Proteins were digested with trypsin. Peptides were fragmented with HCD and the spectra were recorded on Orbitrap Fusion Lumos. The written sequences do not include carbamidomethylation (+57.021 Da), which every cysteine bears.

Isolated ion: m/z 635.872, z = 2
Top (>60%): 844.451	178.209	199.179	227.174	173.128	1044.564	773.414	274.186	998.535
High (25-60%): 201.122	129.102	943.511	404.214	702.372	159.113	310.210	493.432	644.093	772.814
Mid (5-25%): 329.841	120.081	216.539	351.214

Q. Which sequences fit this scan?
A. ILTVAANLAAEGK (99%)

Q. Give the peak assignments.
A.
m/z 404.214: y4
m/z 702.372: y7
m/z 773.414: y8
m/z 844.451: y9
m/z 943.511: y10
m/z 1044.564: y11
m/z 227.174: b2
m/z 129.102: y1-H2O
m/z 310.210: b3-H2O
m/z 199.179: a2
m/z 173.128: internal-TV-CO
m/z 201.122: internal-TV

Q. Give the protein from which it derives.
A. Protein PhoH2 (phoH2, A0R2V5), residues 109 to 121.